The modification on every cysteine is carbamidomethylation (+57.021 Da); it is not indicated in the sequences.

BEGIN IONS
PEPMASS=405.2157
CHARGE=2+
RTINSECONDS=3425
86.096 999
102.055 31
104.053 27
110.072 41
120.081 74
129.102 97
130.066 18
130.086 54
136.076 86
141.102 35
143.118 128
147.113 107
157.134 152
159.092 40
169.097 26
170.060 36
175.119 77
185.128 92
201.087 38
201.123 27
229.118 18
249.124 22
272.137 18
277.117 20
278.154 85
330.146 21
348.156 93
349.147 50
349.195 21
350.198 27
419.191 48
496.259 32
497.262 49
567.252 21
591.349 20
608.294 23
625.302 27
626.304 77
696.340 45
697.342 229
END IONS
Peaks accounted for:
86.10	Imm-L/I
157.13	a2
147.11	y1
129.10	y1-H2O
348.16	internal AEF
185.13	b2
278.15	y2
120.08	Imm-F
130.09	y1-NH3
419.19	internal AEFA
696.34	y6
201.09	internal AE
496.26	y4
102.06	Imm-E
625.30	y5
104.05	Imm-M
249.12	internal EF-CO
330.15	internal AEF-H2O
277.12	internal EF
Candidate sequences: {"IAEFAMK": "very strong"}
Modifications: none; Calculated monoisotopic mass: 808.4153 Da; Error: +1.9 ppm; Intensity explained: 66%; Cleavages seen: 5 of 6; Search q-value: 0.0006; Source protein: OV-16 antigen (A0A8R2AGK3); Organism: Bombyx mori; Measured neutral mass: 808.417 Da

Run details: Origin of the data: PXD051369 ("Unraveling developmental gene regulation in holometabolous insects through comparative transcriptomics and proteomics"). Taxon: Bombyx mori. Conditions of this sample: material: whole animal; time: egg, freshly laid (white); stage: egg. Digestion of the proteins employed trypsin. Instrument: Orbitrap Exploris 480, HCD.